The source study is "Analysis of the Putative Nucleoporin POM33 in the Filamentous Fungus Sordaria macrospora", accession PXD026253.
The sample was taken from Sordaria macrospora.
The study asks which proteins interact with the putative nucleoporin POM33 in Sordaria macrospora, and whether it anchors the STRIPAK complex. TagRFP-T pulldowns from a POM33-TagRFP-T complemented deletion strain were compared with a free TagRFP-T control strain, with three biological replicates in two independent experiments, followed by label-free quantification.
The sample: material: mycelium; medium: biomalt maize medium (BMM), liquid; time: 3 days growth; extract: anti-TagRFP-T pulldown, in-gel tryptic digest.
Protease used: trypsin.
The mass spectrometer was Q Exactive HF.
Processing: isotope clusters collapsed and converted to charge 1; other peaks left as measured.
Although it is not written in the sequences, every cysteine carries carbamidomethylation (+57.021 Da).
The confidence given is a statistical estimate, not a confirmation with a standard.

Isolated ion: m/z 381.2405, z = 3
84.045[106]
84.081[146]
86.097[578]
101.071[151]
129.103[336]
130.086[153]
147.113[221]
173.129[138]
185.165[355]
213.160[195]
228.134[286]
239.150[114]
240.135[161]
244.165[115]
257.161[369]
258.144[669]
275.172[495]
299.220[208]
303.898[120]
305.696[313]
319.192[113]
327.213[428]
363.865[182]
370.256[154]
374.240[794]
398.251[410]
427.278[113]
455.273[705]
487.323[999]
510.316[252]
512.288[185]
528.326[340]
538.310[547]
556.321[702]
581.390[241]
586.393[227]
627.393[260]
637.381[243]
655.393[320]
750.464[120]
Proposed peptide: RGIAGTVLVQK
Reliability: firm
PTMs: none; Theoretical neutral mass: 1140.6979 Da; Share of listed intensity explained: 86%; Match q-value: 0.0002; Organism: Sordaria macrospora; Order not fixed by the main ion series: R1-I3
Labelled peaks:
147.113,y1
275.172,y2
374.240,y3
487.323,y4
244.165,y4++
586.393,y5
327.213,b3
398.251,b4
455.273,b5
556.321,b6
655.393,b7
129.103,y1-H2O
130.086,y1-NH3
257.161,y2-H2O
258.144,y2-NH3
538.310,b6-H2O
637.381,b7-H2O
319.192,b7-H2O++
750.464,b8-H2O
299.220,a3
370.256,a4
427.278,a5
528.326,a6
627.393,a7
185.165,int(VL-CO)
213.160,int(VL)
228.134,int(VQ)
84.045,imm(Q-NH3)
84.081,imm(K-NH3)
86.097,imm(L/I)
101.071,imm(Q)